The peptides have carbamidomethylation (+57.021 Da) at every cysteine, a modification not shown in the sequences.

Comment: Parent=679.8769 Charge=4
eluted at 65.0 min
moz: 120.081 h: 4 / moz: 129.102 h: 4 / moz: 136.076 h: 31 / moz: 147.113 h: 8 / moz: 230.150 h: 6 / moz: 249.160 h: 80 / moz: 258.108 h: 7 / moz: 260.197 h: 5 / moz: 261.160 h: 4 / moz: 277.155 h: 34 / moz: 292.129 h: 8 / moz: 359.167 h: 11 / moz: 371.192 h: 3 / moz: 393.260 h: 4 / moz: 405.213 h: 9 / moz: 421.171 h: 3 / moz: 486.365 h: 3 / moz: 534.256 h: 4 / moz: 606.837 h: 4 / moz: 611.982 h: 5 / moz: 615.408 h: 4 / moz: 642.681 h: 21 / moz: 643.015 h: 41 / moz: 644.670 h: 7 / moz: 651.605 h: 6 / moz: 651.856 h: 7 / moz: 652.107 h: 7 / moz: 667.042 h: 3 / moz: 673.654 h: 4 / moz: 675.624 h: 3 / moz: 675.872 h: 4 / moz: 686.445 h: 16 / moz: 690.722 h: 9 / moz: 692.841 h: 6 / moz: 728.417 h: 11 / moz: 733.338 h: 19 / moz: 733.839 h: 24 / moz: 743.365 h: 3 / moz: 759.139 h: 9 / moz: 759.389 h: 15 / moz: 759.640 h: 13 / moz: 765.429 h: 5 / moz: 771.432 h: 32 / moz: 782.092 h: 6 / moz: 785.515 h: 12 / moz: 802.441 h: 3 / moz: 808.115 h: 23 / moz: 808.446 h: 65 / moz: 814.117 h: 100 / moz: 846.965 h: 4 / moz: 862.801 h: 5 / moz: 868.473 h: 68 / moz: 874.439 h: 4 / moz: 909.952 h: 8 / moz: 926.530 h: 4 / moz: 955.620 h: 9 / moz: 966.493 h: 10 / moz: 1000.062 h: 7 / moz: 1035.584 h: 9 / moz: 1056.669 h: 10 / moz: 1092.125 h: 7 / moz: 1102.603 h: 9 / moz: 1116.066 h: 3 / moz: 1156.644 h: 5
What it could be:
1. IYQELAFNRPQHYTGIVAELLLK | 0.99
Explained intensity: 65%; Bond coverage: 16 of 22; Protein's organism: Homo sapiens; Precursor neutral mass: 2715.478 Da
Matched peaks:
120.081	imm F
129.102	y1-H2O
136.076	imm Y
147.113	y1
249.160	a2
258.108	internal QE
260.197	y2
277.155	b2
292.129	internal YQ
371.192	internal QEL
393.260	y7^2
405.213	b3
421.171	internal YQE
486.365	y4
534.256	b4
615.408	y5
644.670	b16^3
651.605	y22^4
651.856	y22^4+i
652.107	y22^4+2i
667.042	y17^3
675.624	parent-NH3^4
675.872	parent-NH3^4+i
686.445	y6
690.722	y18^3
728.417	y19^3
771.432	y20^3
785.515	y7
814.117	y21^3
868.473	y22^3
909.952	b15^2
926.530	y16^2
955.620	y9
966.493	b16^2
1000.062	y17^2
1035.584	y18^2
1056.669	y10
1092.125	y19^2
1116.066	b19^2
1156.644	y20^2

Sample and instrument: Origin (species): Homo sapiens. Proteolysis was carried out with trypsin. Fragmentation was done with HCD.